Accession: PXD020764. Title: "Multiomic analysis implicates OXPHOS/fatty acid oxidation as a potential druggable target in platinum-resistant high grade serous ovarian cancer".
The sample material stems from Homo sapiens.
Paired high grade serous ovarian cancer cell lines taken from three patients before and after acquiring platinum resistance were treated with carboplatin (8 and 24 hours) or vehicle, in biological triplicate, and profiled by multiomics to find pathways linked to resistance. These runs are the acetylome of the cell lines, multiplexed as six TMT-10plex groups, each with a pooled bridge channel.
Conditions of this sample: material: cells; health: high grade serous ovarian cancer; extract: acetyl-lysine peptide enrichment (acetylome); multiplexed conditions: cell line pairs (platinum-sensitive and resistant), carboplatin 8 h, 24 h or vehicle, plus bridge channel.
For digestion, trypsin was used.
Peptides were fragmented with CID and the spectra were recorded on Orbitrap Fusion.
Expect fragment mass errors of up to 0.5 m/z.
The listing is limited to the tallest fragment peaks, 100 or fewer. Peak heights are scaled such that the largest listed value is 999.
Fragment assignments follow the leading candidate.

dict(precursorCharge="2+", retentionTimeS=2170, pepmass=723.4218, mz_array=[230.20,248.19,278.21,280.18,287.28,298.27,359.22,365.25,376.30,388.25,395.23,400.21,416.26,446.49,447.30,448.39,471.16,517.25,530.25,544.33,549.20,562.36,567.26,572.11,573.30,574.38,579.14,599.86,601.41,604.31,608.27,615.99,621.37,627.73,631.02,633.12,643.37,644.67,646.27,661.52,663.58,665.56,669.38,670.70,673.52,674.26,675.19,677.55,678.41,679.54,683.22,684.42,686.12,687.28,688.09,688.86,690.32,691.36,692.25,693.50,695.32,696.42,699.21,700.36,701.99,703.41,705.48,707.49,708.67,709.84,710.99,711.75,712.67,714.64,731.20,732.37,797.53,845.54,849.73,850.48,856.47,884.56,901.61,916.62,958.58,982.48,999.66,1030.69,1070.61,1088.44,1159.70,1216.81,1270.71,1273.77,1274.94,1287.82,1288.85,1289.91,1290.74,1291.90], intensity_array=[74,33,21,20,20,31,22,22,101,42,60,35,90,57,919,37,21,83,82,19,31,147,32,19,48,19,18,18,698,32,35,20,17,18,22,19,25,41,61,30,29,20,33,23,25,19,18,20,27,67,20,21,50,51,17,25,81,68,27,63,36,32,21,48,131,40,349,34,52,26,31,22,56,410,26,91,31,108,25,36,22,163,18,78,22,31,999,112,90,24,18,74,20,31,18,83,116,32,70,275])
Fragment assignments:
376.30 → y1
447.30 → y2
562.36 → y3
732.37 → y4
845.54 → y5
916.62 → y6
1030.69 → y7
287.28 → b1
416.26 → b2
530.25 → b3
601.41 → b4
884.56 → b6
999.66 → b7
1070.61 → b8
982.48 → b7-NH3
388.25 → a2
714.64 → precursor-H2O++
448.39 → y2 M+1
Match: [TMT6plex]-GENALK[Acetyl]DAK[TMT6plex], 99%
Modifications: a TMT 6/10/11-plex tag on the N-terminus, acetylation on K6 and a TMT 6/10/11-plex tag on K9
Chemical formula: C57[13C]8H110N14[15N]2O20
Theoretical neutral mass: 1444.8291 Da
Precursor mass error: -0.1 ppm
Explained intensity: 54%
Bond coverage: 8 of 8
Source protein: Keratin, type II cytoskeletal 1 (KRT1, P04264)
Neutral mass: 1444.829 Da
Order not shown by the fragments: none